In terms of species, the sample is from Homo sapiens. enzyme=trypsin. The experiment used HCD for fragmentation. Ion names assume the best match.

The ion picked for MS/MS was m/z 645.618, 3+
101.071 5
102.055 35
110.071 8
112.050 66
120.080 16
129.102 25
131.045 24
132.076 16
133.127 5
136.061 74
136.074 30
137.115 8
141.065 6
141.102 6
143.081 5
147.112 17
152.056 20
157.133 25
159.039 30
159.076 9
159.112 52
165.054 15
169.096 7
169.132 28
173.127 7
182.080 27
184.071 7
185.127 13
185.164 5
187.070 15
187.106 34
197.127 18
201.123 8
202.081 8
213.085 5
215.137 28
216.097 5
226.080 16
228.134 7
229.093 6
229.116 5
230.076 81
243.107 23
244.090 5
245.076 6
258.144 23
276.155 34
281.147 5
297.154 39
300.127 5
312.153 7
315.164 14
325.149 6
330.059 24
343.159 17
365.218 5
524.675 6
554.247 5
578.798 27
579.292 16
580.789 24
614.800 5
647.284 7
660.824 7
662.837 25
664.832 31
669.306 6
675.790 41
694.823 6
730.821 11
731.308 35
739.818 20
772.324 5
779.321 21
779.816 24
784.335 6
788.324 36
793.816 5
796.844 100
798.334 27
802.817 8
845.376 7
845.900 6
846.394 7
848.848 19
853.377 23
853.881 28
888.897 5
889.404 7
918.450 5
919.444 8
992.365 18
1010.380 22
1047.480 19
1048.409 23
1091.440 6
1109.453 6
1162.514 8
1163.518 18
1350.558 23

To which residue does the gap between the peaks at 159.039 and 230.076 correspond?
The observed gap, 71.037, agrees with the residue mass of alanine (A), 71.037.

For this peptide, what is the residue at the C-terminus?
Lysine (K)

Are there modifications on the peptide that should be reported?
Yes, it has carbamylation on the N-terminus.

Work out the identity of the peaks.
147.112 y1 +K
276.155 y2 +E
918.450 y7
1047.480 y8 +E
1162.514 y9 +D
647.284 y10(2+) +M
1350.558 y11 +G
675.790 y11(2+)
739.818 y12(2+) +Q
796.844 y13(2+) +N
853.377 y14(2+) +I
888.897 y15(2+) +A
159.039 b1 +(+43.01)-D
230.076 b2 +A
343.159 b3 +I
129.102 y1-18
258.144 y2-18
730.821 y12-18(2+)
731.308 y12-17(2+)
788.324 y13-17(2+)
325.149 b3-18
131.045 a1
202.081 a2
315.164 a3
300.127 internal NQG
101.071 imm. Q
102.055 imm. E
853.881 y14(2+) M+1
889.404 y15(2+) M+1

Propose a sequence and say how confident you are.
(+43.01)-DAINQGMDEELERDEK
How sure: very high, 99%

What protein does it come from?
Pyruvate dehydrogenase E1 component subunit beta, mitochondrial (PDHB, P11177), residues 37 to 52.

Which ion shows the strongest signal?
The annotation at m/z 796.844 is y13(2+), which stands for the last 13 residues (NQGMDEELERDEK), charge 2+.

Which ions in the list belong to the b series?
b1, b2 and b3.

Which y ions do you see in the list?
y1, y2, y7, y8, y9, y10, y11, y12, y13, y14 and y15.